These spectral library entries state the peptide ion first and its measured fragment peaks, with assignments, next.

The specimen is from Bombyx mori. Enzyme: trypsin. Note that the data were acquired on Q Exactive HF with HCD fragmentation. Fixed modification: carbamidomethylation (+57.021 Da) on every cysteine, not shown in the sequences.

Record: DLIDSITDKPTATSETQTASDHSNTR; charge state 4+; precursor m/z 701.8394
• 201.124 → 100 [a2],
• 765.402 → 72,
• 979.535 → 71,
• 136.076 → 58,
• 229.119 → 51 [b2],
• 821.714 → 51 [y23^3],
• 299.140 → 50 [y5-NH3^2],
• 327.135 → 46,
• 129.102 → 44,
• 221.104 → 41,
• 859.409 → 37 [y24^3],
• 1078.603 → 36,
• 826.750 → 36,
• 652.317 → 35,
• 537.290 → 35,
• 878.487 → 31,
• 675.339 → 29,
• 902.411 → 21 [y17^2],
• 816.363 → 20 [y7],
• 988.445 → 20 [y9],
• 466.253 → 18,
• 675.589 → 17,
• 175.119 → 17 [y1],
• 826.417 → 16,
• 120.081 → 15,
• 783.371 → 15 [y22^3],
• 716.667 → 15 [y20^3],
• 887.398 → 15 [y8],
• 509.241 → 14,
• 614.302 → 13 [y5],
• 622.327 → 12,
• 342.203 → 10 [b3],
• 426.203 → 10,
• 173.129 → 10,
• 539.805 → 10,
• 298.140 → 10 [internal-IDS-H2O],
• 527.251 → 10,
• 754.360 → 8 [y21^3],
• 1135.509 → 8,
• 675.090 → 8,
• 183.113 → 7,
• 649.325 → 7,
• 815.709 → 7,
• 147.113 → 7,
• 609.280 → 7 [y11^2],
• 1116.506 → 6 [y10],
• 1217.549 → 6 [y11],
• 1134.508 → 6,
• 649.073 → 6,
• 193.098 → 6,
• 826.081 → 6,
• 316.151 → 6 [internal-IDS],
• 226.119 → 6,
• 645.311 → 6,
• 767.841 → 6 [y14^2],
• 729.327 → 6 [y6],
• 893.404 → 6 [y17-H2O^2],
• 490.271 → 5,
• 215.140 → 5,
• 868.948 → 5,
• 640.344 → 5,
• 697.585 → 5 [prec-NH3^4],
• 346.177 → 5,
• 853.407 → 5
ID confidence: very high, 99%

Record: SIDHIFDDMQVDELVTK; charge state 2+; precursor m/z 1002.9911
• 453.211 → 100 [b4],
• 1439.678 → 68 [y12],
• 248.162 → 68 [y2],
• 136.076 → 65,
• 129.103 → 65 [y1-H2O],
• 566.296 → 59 [b5],
• 138.056 → 59,
• 425.216 → 51 [a4],
• 120.081 → 50 [F immonium],
• 204.088 → 44,
• 147.113 → 39 [y1],
• 126.056 → 35,
• 538.301 → 31 [a5],
• 1202.517 → 31 [b10],
• 253.094 → 30 [internal-DH],
• 943.418 → 28 [b8],
• 173.129 → 27 [a2],
• 169.098 → 26,
• 175.120 → 25,
• 130.087 → 25 [y1-NH3],
• 347.230 → 24 [y3],
• 201.124 → 24 [b2],
• 1292.607 → 22 [y11],
• 1074.458 → 21 [b9],
• 589.358 → 21 [y5],
• 1545.658 → 21 [b13],
• 828.393 → 20 [b7],
• 1552.764 → 19 [y13],
• 141.103 → 19,
• 225.099 → 19 [internal-DH-CO],
• 245.078 → 19 [internal-DE],
• 168.066 → 19,
• 713.365 → 18 [b6],
• 704.386 → 18 [y6],
• 993.976 → 18 [prec-H2O^2],
• 1301.588 → 17 [b11],
• 1177.584 → 17 [y10],
• 845.416 → 16 [y14^2],
• 460.315 → 16 [y4],
• 366.179 → 15 [internal-IDH],
• 1416.615 → 15 [b12],
• 186.077 → 15,
• 1062.564 → 14 [y9],
• 230.151 → 14 [y2-H2O],
• 159.092 → 14,
• 601.763 → 13 [b10^2],
• 223.156 → 13 [internal-HI-CO],
• 1658.741 → 12 [b14],
• 915.431 → 12 [a8],
• 902.929 → 12 [y15^2],
• 169.134 → 12,
• 197.130 → 11,
• 251.151 → 11 [internal-HI],
• 143.118 → 10,
• 268.167 → 10,
• 394.174 → 10,
• 967.440 → 10,
• 185.166 → 10,
• 1381.720 → 9,
• 708.811 → 9 [b12^2],
• 226.120 → 9,
• 240.135 → 9,
• 803.457 → 9 [y7],
• 127.039 → 9
ID confidence: very high, 99%

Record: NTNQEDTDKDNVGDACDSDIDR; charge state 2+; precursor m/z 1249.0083
• 204.087 → 100,
• 138.055 → 79,
• 168.066 → 35,
• 126.055 → 30,
• 186.076 → 28,
• 1807.819 → 24,
• 1123.433 → 24 [y10],
• 1240.495 → 24 [prec-NH3^2],
• 951.385 → 24 [y8],
• 175.119 → 23 [y1],
• 129.102 → 22,
• 366.140 → 19,
• 605.290 → 19 [y5],
• 1336.545 → 12 [y12],
• 403.231 → 12 [y3],
• 1168.008 → 12,
• 1604.739 → 11,
• 144.066 → 10,
• 1451.571 → 10 [y13],
• 904.412 → 9,
• 690.246 → 8,
• 163.060 → 8,
• 138.838 → 8,
• 528.193 → 8,
• 216.098 → 7 [b2],
• 1086.981 → 7,
• 1222.500 → 7 [y11],
• 1806.822 → 7,
• 1240.006 → 7 [prec-H2O^2],
• 1579.668 → 7 [y14],
• 1546.631 → 6 [b14],
• 1005.953 → 6,
• 1161.462 → 6 [b10],
• 880.348 → 6 [y7],
• 145.050 → 5,
• 127.039 → 5,
• 138.782 → 5,
• 1795.739 → 5 [y16],
• 1176.006 → 5,
• 1374.579 → 5 [b12],
• 1231.486 → 5,
• 1066.406 → 4 [y9],
• 1603.746 → 4,
• 138.893 → 4,
• 1280.637 → 4,
• 856.888 → 4,
• 1141.457 → 4 [y20^2],
• 1377.607 → 4,
• 1660.760 → 4,
• 290.147 → 4 [y2],
• 720.317 → 4 [y6],
• 1275.522 → 4 [b11],
• 802.872 → 4,
• 1910.774 → 4 [y17],
• 138.830 → 3,
• 1192.486 → 3,
• 458.200 → 3 [b4],
• 1892.732 → 3 [b17],
• 243.109 → 3,
• 184.073 → 3,
• 1694.698 → 3 [y15],
• 877.397 → 3,
• 1771.809 → 3,
• 1219.502 → 3
ID confidence: very high, 99%

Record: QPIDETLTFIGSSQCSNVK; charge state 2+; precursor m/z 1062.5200
• 1053.517 → 100 [prec-H2O^2],
• 966.434 → 79 [y9],
• 1327.637 → 45 [y12],
• 1079.519 → 37 [y10],
• 1226.588 → 35 [y11],
• 147.077 → 26,
• 649.285 → 23,
• 667.295 → 21 [b6-NH3],
• 437.204 → 21 [b4-NH3],
• 129.103 → 19 [y1-H2O],
• 136.076 → 19,
• 1440.720 → 17 [y13],
• 138.055 → 16,
• 1027.514 → 16 [b9-H2O],
• 909.412 → 14 [y8],
• 566.248 → 14 [b5-NH3],
• 120.081 → 14 [F immonium],
• 1010.487 → 14,
• 204.088 → 14,
• 607.289 → 14 [y5],
• 822.380 → 13 [y7],
• 1541.768 → 13 [y14],
• 762.371 → 12,
• 863.419 → 12,
• 147.113 → 12 [y1],
• 960.526 → 12,
• 130.050 → 11,
• 126.055 → 11,
• 1140.600 → 11 [b10-H2O],
• 218.114 → 11,
• 208.109 → 11 [b2-H2O],
• 881.432 → 11 [b8-NH3],
• 245.078 → 11 [internal-DE],
• 1045.008 → 10,
• 339.204 → 9 [b3],
• 569.222 → 9,
• 853.370 → 9,
• 175.120 → 9,
• 229.119 → 8 [internal-ID],
• 328.115 → 8 [internal-DET-H2O],
• 447.258 → 8 [y4],
• 1785.836 → 8 [y16],
• 346.125 → 7 [internal-DET],
• 436.221 → 7 [b4-H2O],
• 186.077 → 7,
• 1462.648 → 7,
• 130.087 → 7 [y1-NH3],
• 1349.557 → 7,
• 880.446 → 6 [b8-H2O],
• 735.349 → 6 [y6],
• 305.147 → 6,
• 1818.821 → 6,
• 1705.735 → 6,
• 258.109 → 6,
• 1044.506 → 6,
• 1158.614 → 6 [b10],
• 779.396 → 6 [b7-H2O],
• 322.177 → 6 [b3-NH3],
• 226.119 → 6 [b2],
• 463.198 → 6,
• 209.093 → 5 [b2-NH3],
• 334.158 → 5,
• 1330.599 → 5,
• 1248.558 → 5
ID confidence: very high, 99%